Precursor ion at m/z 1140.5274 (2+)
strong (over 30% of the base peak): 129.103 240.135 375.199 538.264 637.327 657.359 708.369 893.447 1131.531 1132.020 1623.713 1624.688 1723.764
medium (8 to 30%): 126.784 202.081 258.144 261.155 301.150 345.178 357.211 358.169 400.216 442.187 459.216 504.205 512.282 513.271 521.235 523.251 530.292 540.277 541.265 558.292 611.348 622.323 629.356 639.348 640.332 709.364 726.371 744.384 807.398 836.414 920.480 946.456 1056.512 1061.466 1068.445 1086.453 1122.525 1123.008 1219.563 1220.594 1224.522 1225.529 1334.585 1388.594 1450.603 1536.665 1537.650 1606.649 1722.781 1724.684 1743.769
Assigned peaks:
| m/z | ion |
|---|---|
| 538.26 | y(4) |
| 1132.02 | prec-NH3²⁺ |
| 893.45 | y(8) |
| 1623.71 | y(14) |
| 375.20 | y(3) |
| 708.37 | y(6) |
| 240.14 | b(2)-H2O |
| 129.10 | y(1)-H2O |
| 657.36 | b(6) |
| 1131.53 | prec-H2O²⁺ |
| 637.33 | y(5) |
| 558.29 | b(5) |
| 540.28 | b(5)-H2O |
| 639.35 | b(6)-H2O |
| 1722.78 | y(15) |
| 1056.51 | y(9) |
| 261.16 | y(2) |
| 301.15 | internal SNV |
| 530.29 | a(5) |
| 1061.47 | b(10) |
| 1536.67 | y(13) |
| 1219.56 | y(10) |
| 1334.59 | y(11) |
| 640.33 | b(6)-NH3 |
| 521.24 | y(4)-NH3 |
| 744.38 | b(7) |
| 358.17 | y(3)-NH3 |
| 400.22 | internal SNVV |
| 541.27 | b(5)-NH3 |
| 946.46 | b(9) |
| 202.08 | internal SN |
| 1606.65 | y(14)-NH3 |
| 345.18 | b(3) |
| 442.19 | b(4)-NH3 |
| 1225.53 | b(11) 13C |
| 836.41 | y(7) |
| 459.22 | b(4) |
| 258.14 | b(2) |
| 1224.52 | b(11) |
| 726.37 | b(7)-H2O |
Interpretation: EKSNVVSSDDYYGQAVYNNK (confidence 0.99)
Elemental formula: C98H146N26O37 | Theoretical neutral mass: 2279.0342 Da | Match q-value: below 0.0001 | Source protein: histidine kinase (Celly_2692, F0RAE6) | Measured neutral mass: 2279.040 Da | Residues whose order the peaks leave open: E1-K2, S8-D9, N19-K20

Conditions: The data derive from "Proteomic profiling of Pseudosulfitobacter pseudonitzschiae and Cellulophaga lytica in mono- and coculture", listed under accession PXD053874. Organisms in this study: Cellulophaga lytica and Pseudosulfitobacter pseudonitzschiae. Proteins were cut into peptides with trypsin. The instrument was Orbitrap Exploris 480, and the fragmentation method was HCD.